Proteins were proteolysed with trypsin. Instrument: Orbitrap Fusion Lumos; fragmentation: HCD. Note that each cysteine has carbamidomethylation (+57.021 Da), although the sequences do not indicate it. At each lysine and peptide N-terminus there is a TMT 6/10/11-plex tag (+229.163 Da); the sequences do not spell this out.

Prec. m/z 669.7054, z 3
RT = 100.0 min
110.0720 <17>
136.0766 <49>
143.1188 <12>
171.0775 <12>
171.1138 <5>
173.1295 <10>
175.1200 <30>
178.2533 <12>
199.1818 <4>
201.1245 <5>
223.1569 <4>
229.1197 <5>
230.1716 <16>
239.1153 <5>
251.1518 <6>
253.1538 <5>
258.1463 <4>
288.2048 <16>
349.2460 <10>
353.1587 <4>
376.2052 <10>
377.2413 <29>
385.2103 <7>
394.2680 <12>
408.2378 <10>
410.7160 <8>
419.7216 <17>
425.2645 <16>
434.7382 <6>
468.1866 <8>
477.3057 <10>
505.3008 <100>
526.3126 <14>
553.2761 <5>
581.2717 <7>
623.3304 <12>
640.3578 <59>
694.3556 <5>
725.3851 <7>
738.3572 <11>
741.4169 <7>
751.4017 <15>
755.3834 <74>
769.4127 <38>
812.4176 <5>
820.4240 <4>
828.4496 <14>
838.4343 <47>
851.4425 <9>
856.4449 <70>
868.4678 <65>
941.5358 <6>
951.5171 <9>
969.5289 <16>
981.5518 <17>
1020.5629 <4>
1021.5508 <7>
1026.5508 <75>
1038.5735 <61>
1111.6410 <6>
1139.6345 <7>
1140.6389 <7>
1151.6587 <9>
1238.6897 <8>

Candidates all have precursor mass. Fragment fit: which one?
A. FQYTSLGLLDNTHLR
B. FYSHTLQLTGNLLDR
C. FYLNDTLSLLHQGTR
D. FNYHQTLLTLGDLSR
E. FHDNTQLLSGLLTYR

Select A (FQYTSLGLLDNTHLR).

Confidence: 0.99
Peak assignments: 175.12 is y1+ +R | 288.20 is y2+ +L | 425.26 is y3+ +H | 526.31 is y4+ +T | 640.36 is y5+ +N | 755.38 is y6+ +D | 868.47 is y7+ +L | 434.74 is y7++ | 981.55 is y8+ +L | 1038.57 is y9+ +G | 1151.66 is y10+ +L | 1238.69 is y11+ +S | 377.24 is b1+ +F | 505.30 is b2+ +Q | 769.41 is b4+ +YT | 856.44 is b5+ +S | 969.53 is b6+ +L | 1026.55 is b7+ +G | 1139.63 is b8+ +L | 408.24 is y3-NH3+ | 623.33 is y5-NH3+ | 738.36 is y6-NH3+ | 851.44 is y7-NH3+ | 1020.56 is y9-H2O+ | 1021.55 is y9-NH3+ | 751.40 is b4-H2O+ | 838.43 is b5-H2O+ | 951.52 is b6-H2O+ | 349.25 is a1+ | 477.31 is a2+ | 741.42 is a4+ | 828.45 is a5+ | 941.54 is a6+ | 1111.64 is a8+ | 143.12 is int LG-CO | 171.11 is int LG | 173.13 is int SL-CO | 201.12 is int SL | 223.16 is int HL-CO | 229.12 is int LD | 239.12 is int TH | 251.15 is int HL | 258.15 is int SLG | 353.16 is int NTH | 468.19 is int DNTH | 110.07 is H immonium | 136.08 is Y immonium | 230.17 is intact tag | 1140.64 is b8+ M+1